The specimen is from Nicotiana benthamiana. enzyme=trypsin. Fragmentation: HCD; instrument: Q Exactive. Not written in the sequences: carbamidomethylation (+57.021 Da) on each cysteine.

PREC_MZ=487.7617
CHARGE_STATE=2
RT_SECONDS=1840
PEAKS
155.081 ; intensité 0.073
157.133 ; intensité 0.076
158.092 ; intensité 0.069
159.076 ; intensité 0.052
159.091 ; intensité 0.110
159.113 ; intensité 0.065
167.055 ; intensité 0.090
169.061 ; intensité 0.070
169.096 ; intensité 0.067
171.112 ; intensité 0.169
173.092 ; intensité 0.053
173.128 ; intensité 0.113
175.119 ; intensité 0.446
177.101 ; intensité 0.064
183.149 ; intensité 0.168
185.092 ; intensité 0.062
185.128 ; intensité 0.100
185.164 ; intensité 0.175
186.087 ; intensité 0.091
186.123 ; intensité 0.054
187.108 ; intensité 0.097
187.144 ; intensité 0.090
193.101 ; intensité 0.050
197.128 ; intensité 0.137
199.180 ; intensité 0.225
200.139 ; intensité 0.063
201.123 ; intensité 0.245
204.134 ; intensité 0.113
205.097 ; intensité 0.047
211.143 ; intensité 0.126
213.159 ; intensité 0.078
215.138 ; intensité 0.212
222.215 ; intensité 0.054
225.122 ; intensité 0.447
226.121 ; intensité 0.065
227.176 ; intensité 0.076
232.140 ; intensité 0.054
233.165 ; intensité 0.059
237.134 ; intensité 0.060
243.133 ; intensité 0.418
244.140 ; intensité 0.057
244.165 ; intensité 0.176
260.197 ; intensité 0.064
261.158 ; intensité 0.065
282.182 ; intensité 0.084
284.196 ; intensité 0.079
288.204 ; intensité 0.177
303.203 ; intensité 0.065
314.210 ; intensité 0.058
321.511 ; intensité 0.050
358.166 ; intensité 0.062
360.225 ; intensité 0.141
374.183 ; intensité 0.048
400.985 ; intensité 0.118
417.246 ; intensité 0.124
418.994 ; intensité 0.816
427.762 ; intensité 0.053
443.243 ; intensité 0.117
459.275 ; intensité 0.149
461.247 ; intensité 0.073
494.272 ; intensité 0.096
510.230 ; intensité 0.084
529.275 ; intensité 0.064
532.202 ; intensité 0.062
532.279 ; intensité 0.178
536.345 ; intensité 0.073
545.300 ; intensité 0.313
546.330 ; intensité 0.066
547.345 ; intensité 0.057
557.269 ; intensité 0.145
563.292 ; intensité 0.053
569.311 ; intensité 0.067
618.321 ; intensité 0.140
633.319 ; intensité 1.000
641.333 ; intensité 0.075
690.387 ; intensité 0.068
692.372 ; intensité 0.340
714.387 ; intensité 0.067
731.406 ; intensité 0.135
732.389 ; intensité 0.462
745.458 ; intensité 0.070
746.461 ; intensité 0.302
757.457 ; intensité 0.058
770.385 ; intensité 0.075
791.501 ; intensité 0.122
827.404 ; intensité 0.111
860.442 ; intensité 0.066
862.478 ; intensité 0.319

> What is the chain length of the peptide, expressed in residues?
8 residues.

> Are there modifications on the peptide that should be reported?
Yes. To be listed: acetylation on the N-terminus.

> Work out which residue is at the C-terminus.
R = arginine.

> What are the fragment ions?
y1 175.119, y2 288.204, y3 417.246, y4 532.279, y5 633.319, y6 732.389, b2 243.133, y1-17 158.092, y6-18 714.387, b2-18 225.122, a2 215.138, a3 314.210

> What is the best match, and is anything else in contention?
(+42.01)-SLVTDEIR
How sure: 99%
Competing matches: none

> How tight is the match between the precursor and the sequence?
The error is +0.8 ppm relative to the theoretical m/z of 487.7613.

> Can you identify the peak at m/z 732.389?
Identity of m/z 732.389: y6 - the last 6 residues (VTDEIR), charge 1+.

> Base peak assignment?
m/z 633.319 is identified as y5, representing the last 5 residues (TDEIR), charge 1+.

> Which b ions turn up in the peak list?
b2.